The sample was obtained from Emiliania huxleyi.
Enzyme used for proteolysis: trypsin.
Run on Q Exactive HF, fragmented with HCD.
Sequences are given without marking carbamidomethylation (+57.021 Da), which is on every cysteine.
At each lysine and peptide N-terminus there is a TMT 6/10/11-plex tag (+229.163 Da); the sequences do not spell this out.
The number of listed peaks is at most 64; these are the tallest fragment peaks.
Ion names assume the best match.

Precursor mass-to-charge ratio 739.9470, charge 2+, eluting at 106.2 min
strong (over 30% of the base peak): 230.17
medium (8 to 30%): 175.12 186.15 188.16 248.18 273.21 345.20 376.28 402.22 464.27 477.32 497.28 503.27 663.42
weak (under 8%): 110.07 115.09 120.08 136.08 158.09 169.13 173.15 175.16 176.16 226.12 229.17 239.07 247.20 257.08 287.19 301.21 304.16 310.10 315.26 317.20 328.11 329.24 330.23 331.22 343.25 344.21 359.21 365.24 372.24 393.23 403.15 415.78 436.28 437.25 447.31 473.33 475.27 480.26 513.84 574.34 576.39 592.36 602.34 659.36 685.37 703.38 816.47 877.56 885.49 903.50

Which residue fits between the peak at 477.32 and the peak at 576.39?
That is a gap of 99.07, so it matches valine (V) (residue mass 99.07).

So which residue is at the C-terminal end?
K, that is, lysine.

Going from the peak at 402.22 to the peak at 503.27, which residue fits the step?
The gap amounts to 101.05; the matching residue is threonine (T) at residue mass 101.05.

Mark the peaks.
mz,ion
230.17,tag ion
376.28,y_1
402.22,b_2
477.32,y_2
503.27,b_3
663.42,y_4
602.34,b_4
703.38,b_5
574.34,a_4
287.19,b_1
685.37,b_5-H2O
576.39,y_3
475.27,a_3
877.56,y_6
816.47,b_6
885.49,b_7-H2O
903.50,b_7

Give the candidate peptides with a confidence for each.
GDTVTISVTK (secure, 99%)

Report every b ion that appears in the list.
b1, b2, b3, b4, b5, b6 and b7.